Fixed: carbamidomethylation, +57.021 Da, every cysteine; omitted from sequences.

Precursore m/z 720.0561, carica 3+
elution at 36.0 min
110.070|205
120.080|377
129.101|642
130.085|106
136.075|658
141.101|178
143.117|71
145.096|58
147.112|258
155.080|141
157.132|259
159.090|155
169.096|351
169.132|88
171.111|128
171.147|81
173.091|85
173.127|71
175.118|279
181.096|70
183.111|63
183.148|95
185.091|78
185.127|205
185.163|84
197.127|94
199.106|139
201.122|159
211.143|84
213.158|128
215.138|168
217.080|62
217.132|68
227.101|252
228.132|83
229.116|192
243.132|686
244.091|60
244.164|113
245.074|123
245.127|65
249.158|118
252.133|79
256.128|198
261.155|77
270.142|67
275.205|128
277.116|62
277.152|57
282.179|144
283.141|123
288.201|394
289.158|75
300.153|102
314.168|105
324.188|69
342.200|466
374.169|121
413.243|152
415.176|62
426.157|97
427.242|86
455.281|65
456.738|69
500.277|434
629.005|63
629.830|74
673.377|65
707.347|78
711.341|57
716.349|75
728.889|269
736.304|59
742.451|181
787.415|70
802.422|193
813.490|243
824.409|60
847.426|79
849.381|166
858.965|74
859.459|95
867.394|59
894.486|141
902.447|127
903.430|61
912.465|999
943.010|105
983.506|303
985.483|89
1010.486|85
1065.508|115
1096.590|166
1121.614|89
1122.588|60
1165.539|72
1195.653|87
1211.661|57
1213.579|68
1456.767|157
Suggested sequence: ATTPAIFPTHTEAFAEVVKK 90%
Error: -0.2 ppm
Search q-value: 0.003
Measured neutral mass: 2157.146 Da
Matched peaks:
m/z 110.07: Imm-H
m/z 120.08: Imm-F
m/z 129.10: y1-H2O
m/z 130.09: y1-NH3
m/z 145.10: a2
m/z 147.11: y1
m/z 155.08: b2-H2O
m/z 173.09: b2
m/z 256.13: b3-H2O
m/z 275.21: y2
m/z 629.01: y17³⁺
m/z 728.89: y13²⁺
m/z 802.42: y14²⁺
m/z 858.97: y15²⁺
m/z 894.49: y16²⁺
m/z 943.01: y17²⁺
m/z 1121.61: y10
m/z 1456.77: y13
Probable co-eluting peptide: IEVLAPVTDPDIR [z=2] - y1 175.12, b2 243.13, y2 288.20, b3 342.20, b4 455.28, y4 500.28, y6 716.35, y9 983.51, y10 1096.59, y11 1195.65

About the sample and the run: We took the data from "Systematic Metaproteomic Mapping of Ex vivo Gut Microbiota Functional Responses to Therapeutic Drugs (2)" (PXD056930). Ex vivo fecal microbiota cultured with drugs; proteins trypsin-digested; label-free nanoLC-MS/MS on C18 tip column, 1 h gradient, Orbitrap Exploris 480, DDA top-15 HCD. Sample conditions: organism: human gut metagenome; material: feces (ex vivo cultured gut microbiota). The protease used was trypsin. Instrument: Orbitrap Exploris 480 (fragmentation by HCD).